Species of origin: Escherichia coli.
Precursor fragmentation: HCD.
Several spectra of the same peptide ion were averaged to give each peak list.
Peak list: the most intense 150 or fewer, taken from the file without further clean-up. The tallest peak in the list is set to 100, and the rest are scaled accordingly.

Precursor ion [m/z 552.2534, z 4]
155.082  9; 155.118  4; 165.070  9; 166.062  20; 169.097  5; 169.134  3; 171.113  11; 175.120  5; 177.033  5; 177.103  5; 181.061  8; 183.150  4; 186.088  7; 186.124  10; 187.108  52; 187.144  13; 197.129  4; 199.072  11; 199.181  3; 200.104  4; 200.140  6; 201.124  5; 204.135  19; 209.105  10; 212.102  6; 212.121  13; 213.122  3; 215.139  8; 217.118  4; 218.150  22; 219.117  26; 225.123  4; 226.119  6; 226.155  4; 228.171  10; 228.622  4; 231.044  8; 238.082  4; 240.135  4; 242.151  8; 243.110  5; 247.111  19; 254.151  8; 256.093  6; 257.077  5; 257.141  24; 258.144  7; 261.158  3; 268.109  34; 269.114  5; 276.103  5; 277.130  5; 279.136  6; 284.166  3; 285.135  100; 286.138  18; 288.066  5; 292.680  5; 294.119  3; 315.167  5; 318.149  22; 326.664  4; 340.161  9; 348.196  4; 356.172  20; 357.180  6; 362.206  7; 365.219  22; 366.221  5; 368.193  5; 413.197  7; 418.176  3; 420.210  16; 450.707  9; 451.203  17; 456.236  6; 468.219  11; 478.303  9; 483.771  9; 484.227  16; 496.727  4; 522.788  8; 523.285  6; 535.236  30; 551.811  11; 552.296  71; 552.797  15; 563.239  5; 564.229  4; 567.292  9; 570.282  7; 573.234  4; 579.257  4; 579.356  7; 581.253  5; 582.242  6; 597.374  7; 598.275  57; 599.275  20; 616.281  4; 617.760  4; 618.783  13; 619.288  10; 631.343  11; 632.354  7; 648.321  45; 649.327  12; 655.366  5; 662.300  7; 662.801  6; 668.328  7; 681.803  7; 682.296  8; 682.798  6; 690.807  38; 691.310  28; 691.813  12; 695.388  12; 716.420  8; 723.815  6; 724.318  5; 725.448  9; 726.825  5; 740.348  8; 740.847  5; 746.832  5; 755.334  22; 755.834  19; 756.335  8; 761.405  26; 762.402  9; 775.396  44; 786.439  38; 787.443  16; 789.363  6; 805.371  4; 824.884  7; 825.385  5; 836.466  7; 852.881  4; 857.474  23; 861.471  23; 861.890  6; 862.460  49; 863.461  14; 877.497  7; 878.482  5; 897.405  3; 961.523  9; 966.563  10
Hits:
  FHAGANVGC(+305.07)GRDHTLFAK (prob. 99%)
Mods: glutathionylation on C9
Source protein: Large ribosomal subunit protein bL27 (rpmA, P0A7L8)
Protein's organism: Escherichia coli
Peak labels: internal-AGA = 200.104, y2-H2O+ = 200.140, y2-NH3+ = 201.124, y2+ = 218.150, internal-GAN = 243.110, a2+ = 257.141, a2+ 13C = 258.144, b2+ = 285.135, b2+ 13C = 286.138, y3-NH3+ = 348.196, b3+ = 356.172, b3+ 13C = 357.180, internal-TLF = 362.206, y3+ = 365.219, y3+ 13C = 366.221, b4+ = 413.197, a5+ = 456.236, y4+ = 478.303, b5+ = 484.227, y9++ = 522.788, y9++ 13C = 523.285, a6+ = 570.282, y5+ = 579.356, b6-NH3+ = 581.253, b6+ = 598.275, b6+ 13C = 599.275, y10++ = 726.825, y11++ = 755.334, y11++ 13C = 755.834, y11++ 13C2 = 756.335, y13-H2O++ = 852.881, y13++ = 861.890, y14++ = 897.405